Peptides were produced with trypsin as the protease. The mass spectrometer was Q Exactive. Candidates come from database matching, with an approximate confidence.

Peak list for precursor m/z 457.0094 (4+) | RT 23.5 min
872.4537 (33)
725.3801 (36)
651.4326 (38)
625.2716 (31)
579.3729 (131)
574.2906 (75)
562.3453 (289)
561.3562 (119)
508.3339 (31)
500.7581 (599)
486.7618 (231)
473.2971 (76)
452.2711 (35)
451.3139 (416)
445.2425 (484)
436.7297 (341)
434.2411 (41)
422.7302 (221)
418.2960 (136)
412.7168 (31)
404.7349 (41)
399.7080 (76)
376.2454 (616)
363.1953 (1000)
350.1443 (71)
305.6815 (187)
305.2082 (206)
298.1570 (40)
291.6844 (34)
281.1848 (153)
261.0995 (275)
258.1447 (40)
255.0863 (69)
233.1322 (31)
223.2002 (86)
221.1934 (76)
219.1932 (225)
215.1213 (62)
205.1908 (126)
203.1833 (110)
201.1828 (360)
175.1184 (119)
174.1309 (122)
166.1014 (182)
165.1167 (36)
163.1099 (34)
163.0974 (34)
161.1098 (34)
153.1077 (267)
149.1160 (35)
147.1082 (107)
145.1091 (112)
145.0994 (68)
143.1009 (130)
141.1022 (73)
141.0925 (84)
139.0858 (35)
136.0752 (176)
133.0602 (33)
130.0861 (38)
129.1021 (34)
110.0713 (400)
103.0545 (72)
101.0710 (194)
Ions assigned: 451.31 y1; 579.37 y2; 376.25 b1; 473.30 b2; 305.68 b3 2+; 725.38 b4; 363.20 b4 2+; 872.45 b5; 436.73 b5 2+; 500.76 b6 2+; 574.29 b7 2+; 562.35 y2-NH3; 350.14 int PHD; 625.27 int PHDFQ; 101.07 Q immonium; 110.07 H immonium; 305.21 intact tag
Potential peptides:
* (+304.21)-APHDFQFVQK(+304.21) - firm
Modified residues: an iTRAQ 8-plex tag on the N-terminus and an iTRAQ 8-plex tag on K10 | Matched intensity: 48% | Backbone bonds with an ion: 9 of 9 | Observed mass: 1824.008 Da | Order not shown by the fragments: none